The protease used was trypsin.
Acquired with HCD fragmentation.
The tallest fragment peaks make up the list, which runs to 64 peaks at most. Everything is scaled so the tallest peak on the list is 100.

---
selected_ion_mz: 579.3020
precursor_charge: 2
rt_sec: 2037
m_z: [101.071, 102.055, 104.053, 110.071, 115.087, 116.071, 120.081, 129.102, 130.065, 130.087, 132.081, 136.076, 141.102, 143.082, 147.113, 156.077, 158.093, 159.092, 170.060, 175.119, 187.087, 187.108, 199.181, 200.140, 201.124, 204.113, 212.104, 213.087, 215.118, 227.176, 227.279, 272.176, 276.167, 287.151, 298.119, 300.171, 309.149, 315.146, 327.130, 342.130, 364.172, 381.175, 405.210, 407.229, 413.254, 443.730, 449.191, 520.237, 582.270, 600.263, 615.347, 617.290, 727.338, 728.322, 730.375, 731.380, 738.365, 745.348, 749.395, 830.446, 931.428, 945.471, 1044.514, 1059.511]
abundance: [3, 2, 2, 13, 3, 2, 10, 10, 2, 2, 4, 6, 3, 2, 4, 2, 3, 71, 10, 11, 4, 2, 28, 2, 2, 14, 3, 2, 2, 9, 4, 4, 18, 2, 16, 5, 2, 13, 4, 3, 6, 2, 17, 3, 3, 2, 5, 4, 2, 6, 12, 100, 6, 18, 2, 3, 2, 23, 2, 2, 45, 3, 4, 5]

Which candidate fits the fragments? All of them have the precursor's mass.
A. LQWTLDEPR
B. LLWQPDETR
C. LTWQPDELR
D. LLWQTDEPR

LLWQPDETR, labeled B.

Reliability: 99%
Fragment annotation: 175.119: y1+ +R, 276.167: y2+ +T, 405.210: y3+ +E, 520.237: y4+ +D, 617.290: y5+ +P, 309.149: y5++, 745.348: y6+ +Q, 931.428: y7+ +W, 1044.514: y8+ +L, 227.176: b2+ +LL, 413.254: b3+ +W, 158.093: y1-NH3+, 600.263: y5-NH3+, 727.338: y6-H2O+, 728.322: y6-NH3+, 364.172: y6-H2O++, 199.181: a2+, 213.087: internal-PD, 272.176: internal-LW-CO, 287.151: internal-WQ-CO, 300.171: internal-LW, 315.146: internal-WQ, 342.130: internal-PDE, 101.071: immonium Q, 102.055: immonium E, 159.092: immonium W